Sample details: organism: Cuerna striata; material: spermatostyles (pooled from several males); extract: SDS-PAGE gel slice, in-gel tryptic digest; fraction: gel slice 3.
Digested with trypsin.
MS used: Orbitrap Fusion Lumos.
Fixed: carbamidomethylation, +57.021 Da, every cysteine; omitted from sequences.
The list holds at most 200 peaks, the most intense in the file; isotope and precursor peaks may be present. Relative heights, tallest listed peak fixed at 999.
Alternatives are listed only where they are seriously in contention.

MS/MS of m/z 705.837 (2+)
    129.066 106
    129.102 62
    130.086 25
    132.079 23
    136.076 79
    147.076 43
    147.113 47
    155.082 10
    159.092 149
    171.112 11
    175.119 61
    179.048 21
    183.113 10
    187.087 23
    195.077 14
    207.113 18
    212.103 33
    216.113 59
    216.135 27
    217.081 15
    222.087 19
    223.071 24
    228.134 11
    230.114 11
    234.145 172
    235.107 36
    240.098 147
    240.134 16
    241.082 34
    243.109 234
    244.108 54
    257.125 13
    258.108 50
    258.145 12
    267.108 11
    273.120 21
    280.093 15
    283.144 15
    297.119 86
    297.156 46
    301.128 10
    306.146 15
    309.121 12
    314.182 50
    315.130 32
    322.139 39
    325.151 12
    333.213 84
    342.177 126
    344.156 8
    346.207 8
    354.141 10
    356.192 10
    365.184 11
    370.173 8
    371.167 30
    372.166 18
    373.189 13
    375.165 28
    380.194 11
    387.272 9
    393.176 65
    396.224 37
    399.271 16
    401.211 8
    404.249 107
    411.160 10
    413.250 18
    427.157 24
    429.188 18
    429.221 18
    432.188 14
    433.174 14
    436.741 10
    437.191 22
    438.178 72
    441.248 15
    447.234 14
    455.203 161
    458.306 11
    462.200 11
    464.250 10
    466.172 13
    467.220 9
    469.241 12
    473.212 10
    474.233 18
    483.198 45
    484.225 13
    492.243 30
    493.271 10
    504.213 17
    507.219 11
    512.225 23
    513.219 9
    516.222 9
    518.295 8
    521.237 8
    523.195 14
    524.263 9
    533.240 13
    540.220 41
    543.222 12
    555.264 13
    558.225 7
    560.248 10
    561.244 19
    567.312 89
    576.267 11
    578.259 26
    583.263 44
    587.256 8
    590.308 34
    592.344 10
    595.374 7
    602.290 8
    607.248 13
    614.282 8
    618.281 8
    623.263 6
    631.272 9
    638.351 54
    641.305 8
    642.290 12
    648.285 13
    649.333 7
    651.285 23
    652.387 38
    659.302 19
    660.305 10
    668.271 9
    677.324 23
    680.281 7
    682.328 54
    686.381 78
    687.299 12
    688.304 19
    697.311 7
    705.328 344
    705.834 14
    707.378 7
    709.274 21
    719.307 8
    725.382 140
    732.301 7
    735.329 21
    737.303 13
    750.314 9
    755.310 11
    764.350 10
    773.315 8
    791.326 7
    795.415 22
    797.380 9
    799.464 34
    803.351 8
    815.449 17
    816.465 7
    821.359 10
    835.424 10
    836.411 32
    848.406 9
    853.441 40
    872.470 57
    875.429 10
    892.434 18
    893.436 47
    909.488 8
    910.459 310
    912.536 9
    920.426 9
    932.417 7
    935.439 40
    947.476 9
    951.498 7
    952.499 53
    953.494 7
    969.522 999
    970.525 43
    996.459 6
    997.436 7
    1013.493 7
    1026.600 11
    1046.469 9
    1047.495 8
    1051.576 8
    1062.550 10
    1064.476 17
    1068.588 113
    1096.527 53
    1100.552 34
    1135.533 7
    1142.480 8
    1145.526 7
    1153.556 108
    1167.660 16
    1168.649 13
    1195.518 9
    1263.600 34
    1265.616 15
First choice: EQGWGQSAYAVSK
Estimated confidence: 99%
Mods: none
Chemical formula: C62H91N17O21
Calculated mass: 1409.6575 Da
Bonds covered: 11 of 12
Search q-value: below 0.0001
Protein: carbonyl reductase (NADPH) (g.25382, A0A1B6EX40)
Location: 184-196
Neutral mass: 1409.659 Da
Order taken from the database: E1-Q2
Peak assignments: y1-18 = 129.102; y1-17 = 130.086; imm Y = 136.076; y1 = 147.113; imm W = 159.092; y2-18 = 216.135; a2 = 230.114; y2 = 234.145; b2-18 = 240.098; int AVS-18 = 240.134; b2-17 = 241.082; b2 = 258.108; int AVS = 258.145; int GQS = 273.120; b3-18 = 297.119; int GWG = 301.128; int AYA = 306.146; b3 = 315.130; int SAY = 322.139; y3 = 333.213; int GQSA = 344.156; int QGW = 372.166; int SAYA = 393.176; y4 = 404.249; int QGWG = 429.188; b4-18 = 483.198; b5-18 = 540.220; b5 = 558.225; y5 = 567.312; y6 = 638.351; b6-18 = 668.271; precursor^2+ = 705.834; y7 = 725.382; b7-18 = 755.310; b7 = 773.315; y8-18 = 835.424; y8-17 = 836.411; y8 = 853.441; y9-17 = 893.436; y9 = 910.459; y11 = 1153.556; y12-18 = 1263.600
Further peaks fit a co-eluting peptide: GGQVVPGYGHAVLR (2+), giving y1 = 175.119; b3 = 243.109; b4 = 342.177; y3 = 387.272; b5 = 441.248; y4 = 458.306; y6 = 652.387; y7 = 815.449; y8 = 872.470; y9 = 969.522; y10 = 1068.588; y11 = 1167.660